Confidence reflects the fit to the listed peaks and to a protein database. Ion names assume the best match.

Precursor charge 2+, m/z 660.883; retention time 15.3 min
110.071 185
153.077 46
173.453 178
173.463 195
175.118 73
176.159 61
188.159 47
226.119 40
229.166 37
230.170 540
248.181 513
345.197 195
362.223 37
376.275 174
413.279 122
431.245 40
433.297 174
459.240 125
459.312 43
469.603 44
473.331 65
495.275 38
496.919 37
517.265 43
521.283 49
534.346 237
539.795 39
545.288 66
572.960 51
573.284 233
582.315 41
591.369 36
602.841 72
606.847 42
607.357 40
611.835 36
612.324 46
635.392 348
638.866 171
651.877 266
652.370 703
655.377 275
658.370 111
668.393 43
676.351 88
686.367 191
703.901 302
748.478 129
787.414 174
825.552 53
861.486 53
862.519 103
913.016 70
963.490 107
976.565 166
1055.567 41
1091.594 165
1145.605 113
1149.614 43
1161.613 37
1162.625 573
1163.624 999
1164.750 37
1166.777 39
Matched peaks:
| m/z | ion |
|---|---|
| 376.275 | y1 +K[TMT6plex] |
| 433.297 | y2 +G |
| 534.346 | y3 +T |
| 635.392 | y4 +T |
| 748.478 | y5 +I |
| 862.519 | y6 +N |
| 976.565 | y7 +N |
| 345.197 | b1 +[TMT6plex]-D |
| 459.240 | b2 +N |
| 573.284 | b3 +N |
| 686.367 | b4 +I |
| 787.414 | b5 +T |
| 431.245 | a2 |
| 545.288 | a3 |
| 658.370 | a4 |
| 651.877 | prec-H2O^2 |
| 652.370 | prec-NH3^2 |
| 230.170 | intact tag |
Match: [TMT6plex]-DNNITTGK[TMT6plex]
Probability: 0.80
Also possible: [TMT6plex]-DNNLTTGK[TMT6plex] (0.20)
The sequence fits with Ile and with Leu.
Measured neutral mass: 1319.751 Da

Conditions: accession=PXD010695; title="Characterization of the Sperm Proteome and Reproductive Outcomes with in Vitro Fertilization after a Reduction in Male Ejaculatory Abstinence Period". Taxon: Homo sapiens. The protein sample was treated with trypsin for digestion. Spectra from Orbitrap Fusion, fragmentation method HCD.